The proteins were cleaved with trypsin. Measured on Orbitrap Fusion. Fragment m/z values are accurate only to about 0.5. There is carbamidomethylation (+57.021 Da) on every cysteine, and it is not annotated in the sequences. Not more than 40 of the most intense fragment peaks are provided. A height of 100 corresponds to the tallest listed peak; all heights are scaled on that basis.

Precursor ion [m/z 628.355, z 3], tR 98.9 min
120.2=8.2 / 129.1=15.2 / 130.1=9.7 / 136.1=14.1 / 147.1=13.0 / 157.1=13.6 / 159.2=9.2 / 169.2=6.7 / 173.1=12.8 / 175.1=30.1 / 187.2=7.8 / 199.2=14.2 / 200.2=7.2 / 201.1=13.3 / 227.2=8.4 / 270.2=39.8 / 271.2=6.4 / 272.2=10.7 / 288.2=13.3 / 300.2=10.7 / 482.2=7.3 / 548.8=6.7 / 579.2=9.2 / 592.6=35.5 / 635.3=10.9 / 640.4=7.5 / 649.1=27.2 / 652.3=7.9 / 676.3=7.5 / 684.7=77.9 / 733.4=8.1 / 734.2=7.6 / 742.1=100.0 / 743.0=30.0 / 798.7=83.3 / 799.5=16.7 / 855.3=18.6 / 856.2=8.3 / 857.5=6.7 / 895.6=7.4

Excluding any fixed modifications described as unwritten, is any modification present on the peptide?
No, nothing to report.

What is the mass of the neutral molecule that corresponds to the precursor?
1882.043 Da; that is (m/z − 1.00728) times 3.

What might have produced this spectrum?
SSLLDAISLAFLPSHRR [secure]

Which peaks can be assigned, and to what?
742.1 y13^2, 798.7 y14^2, 684.7 y12^2, 270.2 b3-18, 592.6 y10^2, 175.1 y1 or b2, 649.1 y11^2, 855.3 y15^2 or b16^2, 157.1 b2-18 or y1-18, 201.1 b4^2, 288.2 b3, 147.1 a2, 635.3 y5-17, 120.2 Imm-F, 652.3 y5, 895.6 y7-17, 548.8 y9^2

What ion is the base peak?
For m/z 742.1, the assignment is y13^2: the last 13 residues (DAISLAFLPSHRR), charge 2+.

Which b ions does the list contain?
b3 and b4.